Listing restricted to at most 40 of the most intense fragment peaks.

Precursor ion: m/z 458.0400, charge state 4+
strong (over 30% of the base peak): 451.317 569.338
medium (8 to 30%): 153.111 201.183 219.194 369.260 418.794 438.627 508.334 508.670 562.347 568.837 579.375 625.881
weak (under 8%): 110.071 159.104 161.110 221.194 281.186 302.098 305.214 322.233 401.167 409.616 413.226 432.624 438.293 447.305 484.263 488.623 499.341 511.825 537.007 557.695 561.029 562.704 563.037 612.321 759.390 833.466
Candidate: [iTRAQ8plex]-K[iTRAQ8plex]VGEDIQK[iTRAQ8plex]
Posterior probability: 0.99
PTMs: an iTRAQ 8-plex tag on the N-terminus, an iTRAQ 8-plex tag on K1 and an iTRAQ 8-plex tag on K8
Monoisotopic mass: 1828.1186 Da
Mass error: +6.7 ppm
Intensity explained: 55%
Cleavages seen: 7 of 7
Identified fragments:
302.10	int. GED
305.21	cleaved tag
369.26	b1(2+)
401.17	int. VGED
418.79	b2(2+)
447.31	b3(2+)
451.32	y1
511.83	b4(2+)
562.35	y2-NH3
569.34	b5(2+)
579.38	y2
625.88	b6(2+)

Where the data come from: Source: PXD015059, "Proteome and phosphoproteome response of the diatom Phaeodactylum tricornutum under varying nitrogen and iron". The sample material stems from Phaeodactylum tricornutum. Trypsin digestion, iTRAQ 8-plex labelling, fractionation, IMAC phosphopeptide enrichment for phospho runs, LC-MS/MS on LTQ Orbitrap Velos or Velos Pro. Recorded for this sample: material: cells; fraction: fraction 1. Instrument: LTQ Orbitrap Velos.